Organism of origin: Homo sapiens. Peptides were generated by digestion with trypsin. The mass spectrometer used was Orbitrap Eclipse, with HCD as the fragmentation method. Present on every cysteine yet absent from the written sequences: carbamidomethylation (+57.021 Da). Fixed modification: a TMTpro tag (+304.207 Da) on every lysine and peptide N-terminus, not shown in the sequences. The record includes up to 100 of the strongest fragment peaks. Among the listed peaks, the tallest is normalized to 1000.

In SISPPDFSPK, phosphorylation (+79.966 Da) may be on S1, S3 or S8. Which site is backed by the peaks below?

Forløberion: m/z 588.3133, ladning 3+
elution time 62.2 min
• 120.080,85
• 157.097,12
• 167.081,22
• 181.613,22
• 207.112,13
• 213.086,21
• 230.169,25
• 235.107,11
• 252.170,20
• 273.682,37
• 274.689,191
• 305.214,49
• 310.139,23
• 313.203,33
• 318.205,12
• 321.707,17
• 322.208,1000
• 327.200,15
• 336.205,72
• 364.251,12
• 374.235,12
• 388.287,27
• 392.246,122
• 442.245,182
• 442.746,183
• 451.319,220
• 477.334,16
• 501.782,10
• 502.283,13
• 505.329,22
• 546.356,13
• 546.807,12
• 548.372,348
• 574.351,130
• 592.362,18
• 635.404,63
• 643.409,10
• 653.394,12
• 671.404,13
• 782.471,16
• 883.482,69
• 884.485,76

S3 carries the modification: SIS(ph)PPDFSPK. The evidence from b1 at 392.246 and b2 at 505.329 fits S3 and not S1. ion(s): y3²⁺ at 318.205, y3 at 635.404 and y4 at 782.471 | fits: S3 | does not fit: S8.

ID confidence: near certain, 99%
Ions assigned: [(548.372, "y2"), (451.319, "y1"), (274.689, "y2²⁺"), (574.351, "b3-H3PO4"), (392.246, "b1"), (120.080, "immonium F"), (884.485, "b6-H3PO4+i"), (883.482, "b6-H3PO4"), (635.404, "y3"), (305.214, "whole tag"), (310.139, "int(PPD)"), (505.329, "b2"), (213.086, "int(PD)"), (782.471, "y4"), (477.334, "a2"), (671.404, "b4-H3PO4"), (207.112, "int(FS-CO)"), (318.205, "y3²⁺"), (364.251, "a1"), (235.107, "int(FS)")]